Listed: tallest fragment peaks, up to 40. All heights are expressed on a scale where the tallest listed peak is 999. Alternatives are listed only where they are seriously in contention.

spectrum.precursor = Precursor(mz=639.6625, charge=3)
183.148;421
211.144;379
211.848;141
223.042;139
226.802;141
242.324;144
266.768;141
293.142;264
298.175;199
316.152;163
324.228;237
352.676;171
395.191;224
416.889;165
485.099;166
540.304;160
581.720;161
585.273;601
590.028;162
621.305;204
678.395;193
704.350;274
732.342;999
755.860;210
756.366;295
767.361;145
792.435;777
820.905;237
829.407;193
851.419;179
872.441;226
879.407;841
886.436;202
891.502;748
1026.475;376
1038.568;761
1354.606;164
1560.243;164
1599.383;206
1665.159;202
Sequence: NRGEQFFFVNDRFIK (confidence 0.99)
PTMs: none
Elemental formula: C89H129N25O23
Calculated monoisotopic mass: 1915.9693 Da
Mass error: -1.9 ppm
Intensity explained: 57%
Protein: DNA mismatch repair protein MutL (mutL, A5FNH2)
Residues: 246-260
Species: Flavobacterium johnsoniae
Precursor neutral mass: 1915.966 Da
Stretches of unproven order: N1-Q5, F13-K15
Fragment annotation:
- 732.342: b6
- 879.407: b7
- 792.435: y6
- 1038.568: y8
- 891.502: y7
- 585.273: b5
- 1026.475: b8
- 756.366: b12^2+ isotope
- 704.350: a6
- 293.142: b5^2+
- 755.860: b12^2+
- 678.395: y5
- 851.419: a7
- 1354.606: b11

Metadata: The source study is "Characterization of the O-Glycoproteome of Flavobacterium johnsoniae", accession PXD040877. The sample material stems from Flavobacterium johnsoniae UW101. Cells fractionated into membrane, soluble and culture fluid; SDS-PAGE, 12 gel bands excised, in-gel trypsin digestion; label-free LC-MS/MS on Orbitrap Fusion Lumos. Sample conditions: strain: UW101; extract: SDS-PAGE gel bands, trypsin digest. Cleaved with trypsin. What were the spectra measured on? Orbitrap Fusion Lumos.